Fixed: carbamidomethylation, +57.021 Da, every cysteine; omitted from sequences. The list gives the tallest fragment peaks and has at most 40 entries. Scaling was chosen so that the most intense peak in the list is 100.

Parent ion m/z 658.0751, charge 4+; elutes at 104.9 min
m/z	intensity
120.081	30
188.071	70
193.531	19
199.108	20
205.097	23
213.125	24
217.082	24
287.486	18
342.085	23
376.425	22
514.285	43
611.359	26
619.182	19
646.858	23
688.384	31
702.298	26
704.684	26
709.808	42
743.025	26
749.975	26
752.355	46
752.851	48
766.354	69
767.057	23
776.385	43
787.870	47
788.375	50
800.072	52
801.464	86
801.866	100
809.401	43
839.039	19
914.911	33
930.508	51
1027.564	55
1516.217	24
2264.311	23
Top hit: DCRSPAACRAWSLAPEIERVVW, probability 90%
Elemental formula: C114H177N35O33S2
Theoretical neutral mass: 2628.2689 Da
Share of listed intensity explained: 41%
Backbone bonds with an ion: 8 of 21
Measured neutral mass: 2628.271 Da
Order not shown by the fragments: D1-S12, E18-R19
Assigned peaks:
* 205.097 = y1
* 688.384 = y5
* 801.464 = y6
* 930.508 = y7
* 1027.564 = y8
* 514.285 = y8++
* 709.808 = b12++
* 766.354 = b13++
* 801.866 = b14++
* 914.911 = b16++
* 743.025 = b19+++

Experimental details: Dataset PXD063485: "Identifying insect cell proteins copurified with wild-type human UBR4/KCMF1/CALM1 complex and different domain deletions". The biological source of the sample is Trichoplusia ni. Sample details: strain: High Five cells; material: purified recombinant human UBR4/KCMF1/CALM1 complex with copurified insect proteins; extract: HisTrap affinity and size-exclusion purification. The digesting enzyme was Asp-N. Fragmentation by HCD; spectra measured on Orbitrap Exploris 480.